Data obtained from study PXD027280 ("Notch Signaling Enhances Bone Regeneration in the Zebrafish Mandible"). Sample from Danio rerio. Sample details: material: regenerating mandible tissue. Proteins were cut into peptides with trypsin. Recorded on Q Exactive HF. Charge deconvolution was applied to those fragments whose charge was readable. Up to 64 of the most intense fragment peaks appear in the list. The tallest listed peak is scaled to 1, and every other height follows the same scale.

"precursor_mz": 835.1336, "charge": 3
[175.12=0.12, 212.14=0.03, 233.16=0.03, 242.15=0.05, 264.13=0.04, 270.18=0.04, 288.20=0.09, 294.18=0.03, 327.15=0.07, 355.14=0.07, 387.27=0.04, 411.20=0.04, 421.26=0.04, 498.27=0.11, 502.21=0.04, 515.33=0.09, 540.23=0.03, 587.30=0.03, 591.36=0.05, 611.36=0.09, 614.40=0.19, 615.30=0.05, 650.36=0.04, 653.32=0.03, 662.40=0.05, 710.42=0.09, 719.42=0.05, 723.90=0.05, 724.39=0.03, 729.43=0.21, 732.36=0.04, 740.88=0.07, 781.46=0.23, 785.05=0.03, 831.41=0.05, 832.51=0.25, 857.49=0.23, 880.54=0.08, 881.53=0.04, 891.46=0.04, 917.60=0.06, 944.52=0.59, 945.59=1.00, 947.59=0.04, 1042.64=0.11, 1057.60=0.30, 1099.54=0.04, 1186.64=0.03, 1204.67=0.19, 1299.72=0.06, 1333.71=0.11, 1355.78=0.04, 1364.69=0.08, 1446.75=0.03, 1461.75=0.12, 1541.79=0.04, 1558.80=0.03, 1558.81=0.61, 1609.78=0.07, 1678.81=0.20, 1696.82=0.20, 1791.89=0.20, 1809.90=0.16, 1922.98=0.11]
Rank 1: LQLGIHGLLPPC(+57.02)FLSQDVQVLR
Est. probability: 99%
PTMs: carbamidomethylation on C12
Elemental formula: C114H187N31O30S
Explained intensity: 65%
Backbone bonds with an ion: 17 of 21
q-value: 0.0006
Observed mass: 2502.379 Da
Order not shown by the fragments: L1-Q2, L3-H6
Peak labels: y1 175.12, b2 242.15, y2 288.20, internal-PPC(+57.02) 355.14, y3 387.27, internal-LGIH 421.26, internal-PPC(+57.02)F 502.21, y4 515.33, y5 614.40, internal-PPC(+57.02)FL 615.30, b12++ 650.36, b6 662.40, b7 719.42, b13++ 723.90, y6 729.43, b8 832.51, y7 857.49, y8 944.52, b9 945.59, b10 1042.64, y9 1057.60, y10-H2O 1186.64, y10 1204.67, b12 1299.72, y11 1364.69, y12 1461.75, y13-NH3 1541.79, y13 1558.81